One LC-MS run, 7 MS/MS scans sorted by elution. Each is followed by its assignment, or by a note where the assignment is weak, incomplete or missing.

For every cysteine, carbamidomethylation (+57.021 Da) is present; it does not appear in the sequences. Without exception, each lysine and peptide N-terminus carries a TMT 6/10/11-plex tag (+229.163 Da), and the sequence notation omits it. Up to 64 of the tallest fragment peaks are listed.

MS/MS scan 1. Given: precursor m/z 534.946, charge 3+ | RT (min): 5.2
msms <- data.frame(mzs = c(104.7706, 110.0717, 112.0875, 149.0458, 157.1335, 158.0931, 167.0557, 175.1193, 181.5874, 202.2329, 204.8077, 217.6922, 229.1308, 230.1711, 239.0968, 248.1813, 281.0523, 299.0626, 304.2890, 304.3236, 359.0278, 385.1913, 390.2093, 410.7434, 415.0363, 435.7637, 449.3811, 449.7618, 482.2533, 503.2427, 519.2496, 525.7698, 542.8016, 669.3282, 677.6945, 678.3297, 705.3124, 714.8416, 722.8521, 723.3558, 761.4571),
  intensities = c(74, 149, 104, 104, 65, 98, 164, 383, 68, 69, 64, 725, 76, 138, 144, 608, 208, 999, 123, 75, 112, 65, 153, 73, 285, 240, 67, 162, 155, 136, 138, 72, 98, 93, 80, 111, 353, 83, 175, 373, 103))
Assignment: no reliable match

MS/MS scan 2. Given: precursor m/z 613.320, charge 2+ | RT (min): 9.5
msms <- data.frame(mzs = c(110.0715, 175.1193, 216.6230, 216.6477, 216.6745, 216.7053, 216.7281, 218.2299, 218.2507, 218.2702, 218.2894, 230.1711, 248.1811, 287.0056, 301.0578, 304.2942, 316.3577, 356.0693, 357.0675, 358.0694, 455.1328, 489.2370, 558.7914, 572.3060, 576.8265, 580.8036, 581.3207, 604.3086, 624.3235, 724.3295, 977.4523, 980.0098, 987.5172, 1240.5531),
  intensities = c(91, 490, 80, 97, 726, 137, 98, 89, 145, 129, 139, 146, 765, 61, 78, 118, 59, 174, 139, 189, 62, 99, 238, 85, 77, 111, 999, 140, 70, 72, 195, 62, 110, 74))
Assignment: unidentified

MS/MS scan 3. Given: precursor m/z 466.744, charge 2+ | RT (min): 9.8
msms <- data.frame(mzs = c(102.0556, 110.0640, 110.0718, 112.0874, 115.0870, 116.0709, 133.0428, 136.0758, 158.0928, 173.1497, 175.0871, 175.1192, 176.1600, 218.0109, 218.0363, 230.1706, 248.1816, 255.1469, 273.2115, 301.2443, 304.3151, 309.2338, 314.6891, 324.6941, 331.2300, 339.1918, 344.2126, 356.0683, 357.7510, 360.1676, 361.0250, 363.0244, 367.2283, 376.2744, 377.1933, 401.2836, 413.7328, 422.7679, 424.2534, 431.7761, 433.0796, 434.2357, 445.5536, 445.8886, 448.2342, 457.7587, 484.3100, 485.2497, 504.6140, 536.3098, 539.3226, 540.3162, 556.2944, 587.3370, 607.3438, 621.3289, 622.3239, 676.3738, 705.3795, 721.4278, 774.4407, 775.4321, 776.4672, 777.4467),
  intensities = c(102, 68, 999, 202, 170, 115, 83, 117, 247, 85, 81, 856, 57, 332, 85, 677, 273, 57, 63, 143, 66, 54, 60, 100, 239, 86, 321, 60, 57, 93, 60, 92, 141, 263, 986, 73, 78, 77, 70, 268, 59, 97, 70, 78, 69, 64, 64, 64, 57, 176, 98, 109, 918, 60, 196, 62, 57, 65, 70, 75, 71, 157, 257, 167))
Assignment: no peptide assigned

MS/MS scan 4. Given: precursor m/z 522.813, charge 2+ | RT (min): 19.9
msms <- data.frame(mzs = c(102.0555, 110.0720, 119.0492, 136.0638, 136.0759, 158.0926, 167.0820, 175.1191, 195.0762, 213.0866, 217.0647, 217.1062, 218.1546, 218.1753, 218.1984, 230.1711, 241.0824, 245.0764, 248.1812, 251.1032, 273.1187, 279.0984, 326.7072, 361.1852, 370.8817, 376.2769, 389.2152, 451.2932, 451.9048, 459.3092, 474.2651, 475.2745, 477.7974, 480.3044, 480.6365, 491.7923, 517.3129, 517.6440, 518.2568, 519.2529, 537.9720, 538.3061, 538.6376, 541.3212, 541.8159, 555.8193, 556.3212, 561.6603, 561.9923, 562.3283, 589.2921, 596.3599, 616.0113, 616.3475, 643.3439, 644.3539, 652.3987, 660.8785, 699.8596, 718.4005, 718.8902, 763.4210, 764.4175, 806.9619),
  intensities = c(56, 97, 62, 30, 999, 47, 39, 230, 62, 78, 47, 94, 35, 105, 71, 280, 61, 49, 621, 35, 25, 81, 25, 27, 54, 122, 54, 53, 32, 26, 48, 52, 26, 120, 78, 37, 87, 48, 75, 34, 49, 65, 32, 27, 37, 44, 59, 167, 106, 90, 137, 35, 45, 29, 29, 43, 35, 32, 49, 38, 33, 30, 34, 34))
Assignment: unknown

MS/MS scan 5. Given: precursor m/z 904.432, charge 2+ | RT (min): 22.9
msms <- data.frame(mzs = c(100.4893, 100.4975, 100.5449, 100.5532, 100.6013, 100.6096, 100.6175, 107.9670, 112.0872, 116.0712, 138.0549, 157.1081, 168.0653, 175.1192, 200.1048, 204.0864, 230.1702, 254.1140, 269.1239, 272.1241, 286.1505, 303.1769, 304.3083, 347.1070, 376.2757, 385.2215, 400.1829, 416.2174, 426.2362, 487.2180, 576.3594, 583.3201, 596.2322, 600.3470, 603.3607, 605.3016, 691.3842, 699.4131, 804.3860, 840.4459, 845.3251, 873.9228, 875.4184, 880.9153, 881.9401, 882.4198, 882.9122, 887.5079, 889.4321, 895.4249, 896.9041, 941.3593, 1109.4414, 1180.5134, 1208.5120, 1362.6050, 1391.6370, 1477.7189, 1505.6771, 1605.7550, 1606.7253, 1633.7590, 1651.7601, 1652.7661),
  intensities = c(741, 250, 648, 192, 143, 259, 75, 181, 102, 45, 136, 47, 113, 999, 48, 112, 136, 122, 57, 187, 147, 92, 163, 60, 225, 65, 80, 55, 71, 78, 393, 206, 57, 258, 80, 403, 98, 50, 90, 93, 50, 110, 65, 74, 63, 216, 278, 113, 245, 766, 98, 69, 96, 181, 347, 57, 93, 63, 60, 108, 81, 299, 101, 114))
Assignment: no peptide assigned

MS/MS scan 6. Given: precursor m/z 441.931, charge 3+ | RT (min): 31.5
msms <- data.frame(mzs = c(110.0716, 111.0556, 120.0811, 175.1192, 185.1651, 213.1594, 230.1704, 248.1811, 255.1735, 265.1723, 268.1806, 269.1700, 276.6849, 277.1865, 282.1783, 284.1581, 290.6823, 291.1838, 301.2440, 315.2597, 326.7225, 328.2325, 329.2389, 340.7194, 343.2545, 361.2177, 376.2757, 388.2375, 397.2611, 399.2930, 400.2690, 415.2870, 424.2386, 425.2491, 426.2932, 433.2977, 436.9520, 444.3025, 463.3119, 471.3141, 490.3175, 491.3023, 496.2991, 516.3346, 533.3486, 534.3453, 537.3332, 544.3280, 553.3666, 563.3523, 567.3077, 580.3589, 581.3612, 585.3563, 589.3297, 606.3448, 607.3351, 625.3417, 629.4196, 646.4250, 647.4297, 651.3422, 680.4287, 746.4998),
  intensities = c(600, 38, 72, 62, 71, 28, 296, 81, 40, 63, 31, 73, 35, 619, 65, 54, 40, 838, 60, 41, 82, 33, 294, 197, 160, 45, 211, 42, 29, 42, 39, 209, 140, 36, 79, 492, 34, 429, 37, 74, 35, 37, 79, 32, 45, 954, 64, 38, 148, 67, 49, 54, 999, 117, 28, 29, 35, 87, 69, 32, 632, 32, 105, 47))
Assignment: unidentified

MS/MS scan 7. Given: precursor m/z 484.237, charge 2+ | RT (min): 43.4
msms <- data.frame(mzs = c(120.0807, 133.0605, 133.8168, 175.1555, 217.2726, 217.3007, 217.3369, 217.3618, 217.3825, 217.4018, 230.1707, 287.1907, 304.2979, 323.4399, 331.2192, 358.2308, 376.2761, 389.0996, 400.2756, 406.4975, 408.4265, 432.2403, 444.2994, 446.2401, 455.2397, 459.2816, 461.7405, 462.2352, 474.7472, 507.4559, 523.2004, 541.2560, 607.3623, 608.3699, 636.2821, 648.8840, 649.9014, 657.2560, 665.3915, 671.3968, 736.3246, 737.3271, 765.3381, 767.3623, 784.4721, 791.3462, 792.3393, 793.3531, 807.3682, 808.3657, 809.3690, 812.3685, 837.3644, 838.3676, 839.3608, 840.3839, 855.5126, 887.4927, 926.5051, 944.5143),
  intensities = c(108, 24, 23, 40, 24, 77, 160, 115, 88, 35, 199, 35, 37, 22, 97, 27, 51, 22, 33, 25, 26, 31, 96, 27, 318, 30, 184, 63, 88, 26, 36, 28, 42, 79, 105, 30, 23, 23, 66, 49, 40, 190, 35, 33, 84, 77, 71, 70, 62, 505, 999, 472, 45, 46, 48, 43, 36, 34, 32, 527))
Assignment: unidentified

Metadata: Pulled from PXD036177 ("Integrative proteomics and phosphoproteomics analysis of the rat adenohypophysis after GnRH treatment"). The biological material was derived from Rattus norvegicus. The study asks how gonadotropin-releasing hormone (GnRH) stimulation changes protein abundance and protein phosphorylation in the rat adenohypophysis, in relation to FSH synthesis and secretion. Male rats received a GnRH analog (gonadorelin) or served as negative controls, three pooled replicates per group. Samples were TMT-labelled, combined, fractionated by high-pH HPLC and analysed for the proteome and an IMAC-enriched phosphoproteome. Conditions of this sample: material: adenohypophysis; multiplexed conditions: negative control and GnRH (gonadorelin) treated. Digest: trypsin. How were the spectra acquired? On Q Exactive HF, using HCD.